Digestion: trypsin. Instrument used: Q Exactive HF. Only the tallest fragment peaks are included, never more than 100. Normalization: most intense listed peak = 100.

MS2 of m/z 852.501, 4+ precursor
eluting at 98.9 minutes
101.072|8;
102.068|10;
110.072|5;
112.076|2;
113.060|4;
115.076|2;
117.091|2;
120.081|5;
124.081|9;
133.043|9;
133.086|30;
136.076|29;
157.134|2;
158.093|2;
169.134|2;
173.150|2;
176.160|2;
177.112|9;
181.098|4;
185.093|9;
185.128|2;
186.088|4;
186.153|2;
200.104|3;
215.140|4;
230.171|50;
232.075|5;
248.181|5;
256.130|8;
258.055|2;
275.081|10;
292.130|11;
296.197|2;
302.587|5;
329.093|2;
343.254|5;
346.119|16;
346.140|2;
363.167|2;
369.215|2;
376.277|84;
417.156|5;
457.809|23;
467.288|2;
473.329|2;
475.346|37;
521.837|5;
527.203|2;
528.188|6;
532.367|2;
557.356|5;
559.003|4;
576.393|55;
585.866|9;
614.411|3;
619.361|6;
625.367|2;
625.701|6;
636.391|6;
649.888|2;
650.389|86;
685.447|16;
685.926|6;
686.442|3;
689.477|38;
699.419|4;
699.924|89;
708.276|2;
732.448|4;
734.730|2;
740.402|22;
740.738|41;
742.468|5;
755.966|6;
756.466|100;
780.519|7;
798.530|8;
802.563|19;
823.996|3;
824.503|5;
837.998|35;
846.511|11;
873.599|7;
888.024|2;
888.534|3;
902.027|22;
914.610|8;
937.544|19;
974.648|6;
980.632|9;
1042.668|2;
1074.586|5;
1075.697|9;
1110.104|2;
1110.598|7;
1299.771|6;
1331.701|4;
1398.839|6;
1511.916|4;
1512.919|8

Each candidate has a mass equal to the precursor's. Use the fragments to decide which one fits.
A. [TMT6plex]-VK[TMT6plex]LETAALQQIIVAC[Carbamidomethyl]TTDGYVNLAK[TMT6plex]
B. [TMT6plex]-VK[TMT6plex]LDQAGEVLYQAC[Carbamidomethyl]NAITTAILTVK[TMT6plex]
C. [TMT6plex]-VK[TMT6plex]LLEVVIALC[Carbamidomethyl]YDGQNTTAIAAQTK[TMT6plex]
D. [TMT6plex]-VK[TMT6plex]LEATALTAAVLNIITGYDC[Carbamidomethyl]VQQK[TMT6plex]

B
Matched ions (b and y): 1 for A, 25 for B, 1 for C and 1 for D.

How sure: almost certain, 99%
Fragment matches: 756.466: b10++, 699.924: b9++, 650.389: b8++, 376.277: y1, 576.393: y3, 230.171: intact tag, 689.477: y4, 475.346: y2, 837.998: b11++, 136.076: imm(Y), 457.809: b4++, 902.027: b12++, 937.544: b13++, 802.563: y5, 346.119: internal AC[Carbamidomethyl]N, 292.130: internal YQ, 275.081: internal C[Carbamidomethyl]N, 133.043: imm(C(cam)), 1075.697: y8, 585.866: b7++, 101.072: imm(Q), 914.610: b4, 1512.919: b10 isotope, 873.599: y6, 1398.839: b9, 1299.771: b8, 974.648: y7, 557.356: b6++, 417.156: internal AC[Carbamidomethyl]NA, 521.837: b5++, 232.075: internal AC[Carbamidomethyl], 1074.586: b15++, 1511.916: b10, 215.140: internal IT, 186.088: internal NA, 200.104: internal QA, 1110.104: b16++, 363.167: internal YQA, 157.134: internal AI-CO, 158.093: internal NA-CO, 185.128: internal AI, 1042.668: b5